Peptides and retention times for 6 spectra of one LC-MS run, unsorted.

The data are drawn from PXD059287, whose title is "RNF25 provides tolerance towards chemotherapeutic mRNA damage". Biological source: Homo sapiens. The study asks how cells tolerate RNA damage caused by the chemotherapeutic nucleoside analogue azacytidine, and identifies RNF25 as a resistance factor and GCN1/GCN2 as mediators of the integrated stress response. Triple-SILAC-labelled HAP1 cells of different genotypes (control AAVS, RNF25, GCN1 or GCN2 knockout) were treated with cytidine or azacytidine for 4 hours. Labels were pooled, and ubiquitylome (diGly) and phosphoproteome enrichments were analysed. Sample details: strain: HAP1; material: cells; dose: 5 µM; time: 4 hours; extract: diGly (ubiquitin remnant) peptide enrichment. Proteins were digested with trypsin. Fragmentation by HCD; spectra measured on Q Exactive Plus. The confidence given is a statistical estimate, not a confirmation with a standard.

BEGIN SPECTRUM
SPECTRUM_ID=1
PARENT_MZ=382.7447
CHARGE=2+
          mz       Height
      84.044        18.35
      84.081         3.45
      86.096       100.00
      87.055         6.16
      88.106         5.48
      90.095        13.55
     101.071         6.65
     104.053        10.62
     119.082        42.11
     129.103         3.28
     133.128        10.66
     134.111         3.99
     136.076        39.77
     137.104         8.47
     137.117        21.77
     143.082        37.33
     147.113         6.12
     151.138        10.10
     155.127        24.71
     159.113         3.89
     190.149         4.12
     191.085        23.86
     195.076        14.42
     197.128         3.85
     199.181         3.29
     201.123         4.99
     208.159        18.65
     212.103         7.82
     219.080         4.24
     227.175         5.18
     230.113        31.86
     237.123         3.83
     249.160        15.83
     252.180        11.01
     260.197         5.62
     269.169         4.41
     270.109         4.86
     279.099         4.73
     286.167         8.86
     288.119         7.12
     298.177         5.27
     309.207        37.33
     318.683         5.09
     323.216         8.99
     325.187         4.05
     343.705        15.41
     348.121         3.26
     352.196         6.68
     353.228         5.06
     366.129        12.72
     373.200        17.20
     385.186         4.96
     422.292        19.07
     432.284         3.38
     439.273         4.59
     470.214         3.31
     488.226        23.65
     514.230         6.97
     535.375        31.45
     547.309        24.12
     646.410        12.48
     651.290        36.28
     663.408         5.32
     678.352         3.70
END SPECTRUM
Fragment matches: 151.138 -> y1, 208.159 -> y2, 309.207 -> y3, 422.292 -> y4, 535.375 -> y5, 230.113 -> b2, 133.128 -> y1-H2O, 134.111 -> y1-NH3, 190.149 -> y2-H2O, 646.410 -> y6-NH3, 323.216 -> y6-H2O 2+, 212.103 -> b2-H2O, 325.187 -> b3-H2O, 84.044 -> immonium Q-NH3, 86.096 -> immonium L/I, 101.071 -> immonium Q
Suggested sequence: TQILTGK[Label:2H(4)] (near certain, 99%)
tR = 24.8 min

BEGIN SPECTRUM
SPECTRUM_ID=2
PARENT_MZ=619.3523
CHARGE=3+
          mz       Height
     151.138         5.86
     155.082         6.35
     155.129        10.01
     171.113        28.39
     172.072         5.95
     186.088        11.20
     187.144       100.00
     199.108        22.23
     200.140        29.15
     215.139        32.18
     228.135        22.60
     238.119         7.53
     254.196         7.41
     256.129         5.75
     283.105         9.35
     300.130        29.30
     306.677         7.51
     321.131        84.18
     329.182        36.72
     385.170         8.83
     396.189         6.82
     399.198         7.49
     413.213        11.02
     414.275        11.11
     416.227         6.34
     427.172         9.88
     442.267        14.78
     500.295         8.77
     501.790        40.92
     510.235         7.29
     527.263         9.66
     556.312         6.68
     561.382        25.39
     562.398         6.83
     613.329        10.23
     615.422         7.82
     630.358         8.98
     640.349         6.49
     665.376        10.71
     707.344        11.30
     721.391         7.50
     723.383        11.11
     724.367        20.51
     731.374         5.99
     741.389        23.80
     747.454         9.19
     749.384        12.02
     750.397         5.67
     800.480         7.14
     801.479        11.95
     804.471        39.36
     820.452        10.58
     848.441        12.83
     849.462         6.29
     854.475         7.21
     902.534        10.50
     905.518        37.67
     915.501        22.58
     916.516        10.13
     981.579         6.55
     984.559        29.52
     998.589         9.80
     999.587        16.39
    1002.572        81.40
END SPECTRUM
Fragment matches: 155.129 -> y1, 254.196 -> y2, 561.382 -> y5, 747.454 -> y7, 804.471 -> y8, 905.518 -> y9, 1002.572 -> y10, 501.790 -> y10 2+, 215.139 -> b2, 329.182 -> b3, 442.267 -> b4, 556.312 -> b5, 613.329 -> b6, 741.389 -> b7, 854.475 -> b8, 984.559 -> y10-H2O, 723.383 -> b7-H2O, 724.367 -> b7-NH3, 187.144 -> a2, 414.275 -> a4, 155.082 -> int(GP), 171.113 -> int(PT-CO), 172.072 -> int(NG), 186.088 -> int(GQ), 199.108 -> int(PT), 200.140 -> int(LN-CO), 228.135 -> int(LN), 238.119 -> int(PTG-H2O), 256.129 -> int(PTG), 300.130 -> int(NGQ), 385.170 -> int(PTGE), 399.198 -> int(NING), 413.213 -> int(INGQ)
Suggested sequence: TLNINGQIPTGEGPPLVK[Label:13C(6)15N(2)] (near certain, 99%)
tR = 59.3 min

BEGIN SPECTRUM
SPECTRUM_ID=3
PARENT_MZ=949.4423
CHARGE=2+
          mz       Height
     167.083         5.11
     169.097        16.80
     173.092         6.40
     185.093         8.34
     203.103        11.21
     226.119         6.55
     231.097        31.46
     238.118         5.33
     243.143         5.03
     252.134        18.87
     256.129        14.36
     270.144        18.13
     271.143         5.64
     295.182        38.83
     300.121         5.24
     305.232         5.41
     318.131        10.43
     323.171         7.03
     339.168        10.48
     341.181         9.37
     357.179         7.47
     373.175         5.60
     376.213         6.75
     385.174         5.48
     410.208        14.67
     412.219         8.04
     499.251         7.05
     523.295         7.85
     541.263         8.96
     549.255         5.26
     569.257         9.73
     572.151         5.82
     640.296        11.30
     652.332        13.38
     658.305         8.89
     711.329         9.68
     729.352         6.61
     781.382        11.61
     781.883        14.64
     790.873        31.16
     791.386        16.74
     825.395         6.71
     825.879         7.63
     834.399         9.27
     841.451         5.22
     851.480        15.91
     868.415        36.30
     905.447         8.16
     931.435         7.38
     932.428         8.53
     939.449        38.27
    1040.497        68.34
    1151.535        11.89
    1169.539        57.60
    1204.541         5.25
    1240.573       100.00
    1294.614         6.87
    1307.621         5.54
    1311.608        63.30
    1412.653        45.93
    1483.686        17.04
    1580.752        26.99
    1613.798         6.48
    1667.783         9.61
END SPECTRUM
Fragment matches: 295.182 -> y2, 410.208 -> y3, 523.295 -> y4, 652.332 -> y5, 781.382 -> y6, 868.415 -> y7, 939.449 -> y8, 1040.497 -> y9, 1169.539 -> y10, 1240.573 -> y11, 1311.608 -> y12, 1412.653 -> y13, 1483.686 -> y14, 1580.752 -> y15, 790.873 -> y15 2+, 1667.783 -> y16, 834.399 -> y16 2+, 231.097 -> b2, 318.131 -> b3, 658.305 -> b7, 729.352 -> b8, 1151.535 -> y10-H2O, 781.883 -> y15-H2O 2+, 825.395 -> y16-H2O 2+, 825.879 -> y16-NH3 2+, 300.121 -> b3-H2O, 569.257 -> b6-H2O, 640.296 -> b7-H2O, 711.329 -> b8-H2O, 203.103 -> a2, 167.083 -> int(SP-H2O), 169.097 -> int(PA), 173.092 -> int(AT), 185.093 -> int(SP), 238.118 -> int(SPA-H2O), 252.134 -> int(PAT-H2O), 256.129 -> int(SPA), 270.144 -> int(PAT), 341.181 -> int(PATA), 357.179 -> int(SPAT), 373.175 -> int(TAAE), 385.174 -> int(ESPA), 412.219 -> int(PATAA), 541.263 -> int(PATAAE)
Suggested sequence: TESPATAAETASEELDNR[Label:13C(6)] (near certain, 99%)
tR = 48.8 min

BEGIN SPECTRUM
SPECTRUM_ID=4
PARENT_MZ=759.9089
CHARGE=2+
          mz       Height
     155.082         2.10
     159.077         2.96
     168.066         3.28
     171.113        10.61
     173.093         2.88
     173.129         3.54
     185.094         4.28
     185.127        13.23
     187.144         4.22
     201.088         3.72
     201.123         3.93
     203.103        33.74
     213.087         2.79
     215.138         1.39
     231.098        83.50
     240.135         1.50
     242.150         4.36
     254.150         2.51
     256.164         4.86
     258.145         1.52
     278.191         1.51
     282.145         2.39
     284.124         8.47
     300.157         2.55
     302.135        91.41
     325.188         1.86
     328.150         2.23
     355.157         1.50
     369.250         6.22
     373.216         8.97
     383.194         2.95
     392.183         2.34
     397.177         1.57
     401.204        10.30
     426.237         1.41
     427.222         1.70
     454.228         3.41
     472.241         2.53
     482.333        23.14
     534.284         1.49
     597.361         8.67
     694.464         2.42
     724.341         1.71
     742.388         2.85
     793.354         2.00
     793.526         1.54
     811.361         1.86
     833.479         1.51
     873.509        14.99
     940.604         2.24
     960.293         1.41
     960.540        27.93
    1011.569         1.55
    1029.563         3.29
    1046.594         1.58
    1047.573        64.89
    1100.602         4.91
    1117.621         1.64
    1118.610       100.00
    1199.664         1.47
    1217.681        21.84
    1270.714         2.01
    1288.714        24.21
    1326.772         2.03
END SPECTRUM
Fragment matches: 185.127 -> y1, 256.164 -> y2, 369.250 -> y3, 482.333 -> y4, 597.361 -> y5, 873.509 -> y7, 960.540 -> y8, 1047.573 -> y9, 1118.610 -> y10, 1217.681 -> y11, 1288.714 -> y12, 231.098 -> b2, 302.135 -> b3, 401.204 -> b4, 472.241 -> b5, 1029.563 -> y9-H2O, 1100.602 -> y10-H2O, 1199.664 -> y11-H2O, 1270.714 -> y12-H2O, 213.087 -> b2-H2O, 284.124 -> b3-H2O, 383.194 -> b4-H2O, 454.228 -> b5-H2O, 203.103 -> a2, 159.077 -> int(AS), 171.113 -> int(AV), 173.093 -> int(EA-CO), 173.129 -> int(SL-CO), 201.088 -> int(EA), 201.123 -> int(SL), 240.135 -> int(VAS-H2O), 242.150 -> int(AVA), 258.145 -> int(VAS), 282.145 -> int(EAV-H2O), 300.157 -> int(EAV), 392.183 -> int(LYD)
Suggested sequence: TEAVASSLYDILAR[Label:13C(6)15N(4)] (near certain, 99%)
tR = 72.9 min

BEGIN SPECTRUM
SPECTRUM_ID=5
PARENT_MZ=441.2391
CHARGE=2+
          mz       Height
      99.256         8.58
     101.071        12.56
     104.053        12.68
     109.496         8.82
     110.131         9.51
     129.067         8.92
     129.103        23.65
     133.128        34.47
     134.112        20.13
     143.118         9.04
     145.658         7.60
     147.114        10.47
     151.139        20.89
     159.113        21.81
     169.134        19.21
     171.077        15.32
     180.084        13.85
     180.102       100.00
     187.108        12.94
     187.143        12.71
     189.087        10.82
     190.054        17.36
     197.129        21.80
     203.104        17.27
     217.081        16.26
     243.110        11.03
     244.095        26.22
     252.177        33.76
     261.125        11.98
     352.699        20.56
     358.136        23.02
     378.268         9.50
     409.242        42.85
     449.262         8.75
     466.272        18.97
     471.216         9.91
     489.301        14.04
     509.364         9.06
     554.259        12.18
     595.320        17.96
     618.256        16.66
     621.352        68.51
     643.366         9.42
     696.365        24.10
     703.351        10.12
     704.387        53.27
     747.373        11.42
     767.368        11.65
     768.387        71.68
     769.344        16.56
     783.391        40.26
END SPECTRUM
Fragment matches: 151.139 -> y1, 378.268 -> y3, 621.352 -> y5, 768.387 -> y6, 261.125 -> b2, 618.256 -> b5, 133.128 -> y1-H2O, 134.112 -> y1-NH3, 489.301 -> y4-NH3, 704.387 -> y6-CH4SO, 197.129 -> b2-CH4SO, 554.259 -> b5-CH4SO, 409.242 -> precursor-CH4SO 2+, 358.136 -> int(DQN), 101.071 -> immonium Q, 104.053 -> immonium M
Suggested sequence: LM[Oxidation]DQNLK[Label:2H(4)] (near certain, 99%)
tR = 20.0 min

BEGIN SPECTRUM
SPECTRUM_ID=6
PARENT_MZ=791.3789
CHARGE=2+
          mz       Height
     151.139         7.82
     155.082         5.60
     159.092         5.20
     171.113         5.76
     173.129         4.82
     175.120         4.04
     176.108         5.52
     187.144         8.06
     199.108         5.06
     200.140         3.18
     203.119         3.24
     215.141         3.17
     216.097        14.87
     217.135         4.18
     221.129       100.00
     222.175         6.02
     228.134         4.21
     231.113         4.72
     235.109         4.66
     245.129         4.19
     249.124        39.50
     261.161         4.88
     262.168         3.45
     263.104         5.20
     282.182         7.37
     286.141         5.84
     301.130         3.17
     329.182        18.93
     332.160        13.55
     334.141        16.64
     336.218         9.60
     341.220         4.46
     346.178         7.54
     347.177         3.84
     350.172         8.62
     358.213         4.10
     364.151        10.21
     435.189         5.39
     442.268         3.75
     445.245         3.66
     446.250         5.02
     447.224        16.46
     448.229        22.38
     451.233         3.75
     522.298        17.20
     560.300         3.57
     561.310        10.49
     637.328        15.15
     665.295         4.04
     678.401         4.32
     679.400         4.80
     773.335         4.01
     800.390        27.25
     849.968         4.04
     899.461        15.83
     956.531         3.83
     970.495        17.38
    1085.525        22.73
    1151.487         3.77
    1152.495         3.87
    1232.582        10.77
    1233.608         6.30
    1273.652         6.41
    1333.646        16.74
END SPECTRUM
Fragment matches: 151.139 -> y1, 222.175 -> y2, 336.218 -> y3, 522.298 -> y4, 637.328 -> y5, 800.390 -> y6, 899.461 -> y7, 970.495 -> y8, 1085.525 -> y9, 1232.582 -> y10, 1333.646 -> y11, 249.124 -> b2, 350.172 -> b3, 231.113 -> b2-H2O, 332.160 -> b3-H2O, 665.295 -> b6-H2O, 221.129 -> a2, 171.113 -> int(AV), 235.109 -> int(FD-CO), 263.104 -> int(FD), 286.141 -> int(DAV), 301.130 -> int(WN), 334.141 -> int(FDA), 364.151 -> int(TFD), 435.189 -> int(TFDA), 159.092 -> immonium W
Suggested sequence: TFTFDAVYDWNAK[Label:2H(4)] (near certain, 99%)
tR = 70.7 min